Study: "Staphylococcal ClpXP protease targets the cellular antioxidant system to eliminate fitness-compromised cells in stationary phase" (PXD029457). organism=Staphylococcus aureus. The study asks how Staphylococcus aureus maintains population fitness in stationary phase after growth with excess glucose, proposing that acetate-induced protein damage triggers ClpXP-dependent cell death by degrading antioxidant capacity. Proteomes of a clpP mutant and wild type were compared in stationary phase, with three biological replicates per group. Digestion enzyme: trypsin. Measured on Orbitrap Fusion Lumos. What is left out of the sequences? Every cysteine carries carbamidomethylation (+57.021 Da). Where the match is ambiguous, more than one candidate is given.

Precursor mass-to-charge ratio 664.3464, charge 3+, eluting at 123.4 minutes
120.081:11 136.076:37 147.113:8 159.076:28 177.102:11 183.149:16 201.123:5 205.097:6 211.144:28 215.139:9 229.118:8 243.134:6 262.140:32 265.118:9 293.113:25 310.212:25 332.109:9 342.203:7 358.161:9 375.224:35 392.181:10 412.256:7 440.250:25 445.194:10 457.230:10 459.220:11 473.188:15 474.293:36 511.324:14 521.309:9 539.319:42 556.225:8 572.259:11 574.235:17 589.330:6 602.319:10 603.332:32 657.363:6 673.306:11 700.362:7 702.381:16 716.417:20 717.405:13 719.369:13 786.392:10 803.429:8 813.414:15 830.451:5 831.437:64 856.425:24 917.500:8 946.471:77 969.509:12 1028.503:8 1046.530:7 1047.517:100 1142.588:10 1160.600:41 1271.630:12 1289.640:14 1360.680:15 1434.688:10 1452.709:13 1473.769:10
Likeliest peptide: TGAPLVYELTDDLEVIDK
Match confidence: very high
Theoretical neutral mass: 1990.0147 Da
Mass error: +1.4 ppm
Bond coverage: 12 of 17
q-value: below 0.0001
Protein: 2,3-bisphosphoglycerate-dependent phosphoglycerate mutase (gpmA, P65708)
Location: 208-225
Protein's organism: Staphylococcus aureus
Neutral mass: 1990.017 Da
Annotation: [(147.113, "y1"), (262.140, "y2"), (375.224, "y3"), (474.293, "y4"), (603.332, "y5"), (716.417, "y6"), (946.471, "y8"), (1047.517, "y9"), (1289.640, "y11"), (1452.709, "y12"), (159.076, "b2"), (440.250, "b5"), (539.319, "b6"), (702.381, "b7"), (1271.630, "y11-H2O"), (1434.688, "y12-H2O"), (521.309, "b6-H2O"), (813.414, "b8-H2O"), (412.256, "a5"), (511.324, "a6"), (183.149, "internal-PL-CO"), (201.123, "internal-DL-CO"), (211.144, "internal-PL"), (215.139, "internal-LT"), (229.118, "internal-DL"), (243.134, "internal-EL"), (265.118, "internal-YE-CO"), (293.113, "internal-YE"), (310.212, "internal-PLV"), (332.109, "internal-TDD"), (342.203, "internal-LEV"), (358.161, "internal-DLE"), (392.181, "internal-VYE"), (445.194, "internal-LTDD"), (457.230, "internal-DLEV"), (473.188, "internal-DDLE"), (602.319, "internal-PLVYE"), (136.076, "Imm-Y")]
Apparently also in the isolation window: GFESVIDYLLHSQEVTR, charge 3, m/z 665.01; its peaks: b2 205.097, y6 719.369, y7 856.425, y8 969.509, y11 1360.680, y12 1473.769